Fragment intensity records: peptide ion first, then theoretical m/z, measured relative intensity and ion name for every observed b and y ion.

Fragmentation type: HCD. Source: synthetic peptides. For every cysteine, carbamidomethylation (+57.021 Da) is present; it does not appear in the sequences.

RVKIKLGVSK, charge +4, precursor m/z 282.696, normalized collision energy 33
147.113, 47 = y1
234.145, 100 = y2
256.177, 37 = b2
384.272, 40 = b3
390.235, 23 = y4
398.282, 13 = b7²⁺
497.356, 22 = b4
503.319, 26 = y5
625.451, 7 = b5
631.414, 18 = y6

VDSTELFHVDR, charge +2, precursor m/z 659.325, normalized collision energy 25
175.119, 18 = y1
215.103, 22 = b2
290.146, 15 = y2
302.135, 7 = b3
389.214, 17 = y3
393.716, 2 = y6²⁺
403.182, 3 = b4
458.238, 7 = y7²⁺
508.762, 14 = y8²⁺
526.273, 47 = y4
532.225, 9 = b5
552.278, 100 = y9²⁺
609.791, 48 = y10²⁺
645.309, 8 = b6
673.342, 59 = y5
786.426, 38 = y6
792.377, 4 = b7
915.468, 26 = y7
929.436, 10 = b8
1016.516, 12 = y8
1028.505, 7 = b9
1103.548, 23 = y9
1143.532, 9 = b10
1218.575, 11 = y10

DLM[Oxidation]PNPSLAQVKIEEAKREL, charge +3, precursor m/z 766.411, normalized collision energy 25
132.102, 1 = y1
229.118, 6 = b2
376.154, 16 = b3
707.407, 1 = y12²⁺
807.465, 1 = y14²⁺
855.991, 21 = y15²⁺
874.463, 1 = y7
913.013, 4 = y16²⁺
961.539, 100 = y17²⁺
987.547, 1 = y8
1035.057, 3 = y18²⁺
1115.642, 1 = y9

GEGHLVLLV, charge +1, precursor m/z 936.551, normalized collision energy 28
381.152, 22 = b4
494.236, 65 = b5
593.304, 100 = b6
693.466, 2 = y6
706.388, 93 = b7
750.487, 2 = y7
819.472, 71 = b8